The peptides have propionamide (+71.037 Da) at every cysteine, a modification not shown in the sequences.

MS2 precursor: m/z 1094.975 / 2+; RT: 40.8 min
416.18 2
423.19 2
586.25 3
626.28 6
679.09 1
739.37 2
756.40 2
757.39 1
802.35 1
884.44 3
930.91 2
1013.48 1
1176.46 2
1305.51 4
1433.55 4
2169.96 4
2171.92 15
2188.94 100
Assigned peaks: 423.19 [y3 +M[Oxidation]EK], 586.25 [y4 +Y], 1176.46 [y9], 1305.51 [y10 +E], 1433.55 [y11 +Q], 930.91 [y15++], 416.18 [b4], 756.40 [b7 +NLL], 884.44 [b8 +Q], 1013.48 [b9 +E], 626.28 [b6-NH3], 739.37 [b7-NH3], 2188.94 [parent]
Ranked matches:
* QEASNLLQESNCSQYM[Oxidation]EK	strong, 90%
Intensity explained: 86% | Backbone bonds with an ion: 7 of 17 | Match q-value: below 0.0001 | Protein match: Cullin-2 (CUL2, Q13617) | Taxon: Homo sapiens | Neutral mass: 2187.935 Da

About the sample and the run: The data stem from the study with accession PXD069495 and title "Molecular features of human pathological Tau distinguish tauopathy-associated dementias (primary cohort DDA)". The specimen is from Homo sapiens. Enzyme used for proteolysis: trypsin. The experiment used timsTOF Pro as its mass spectrometer.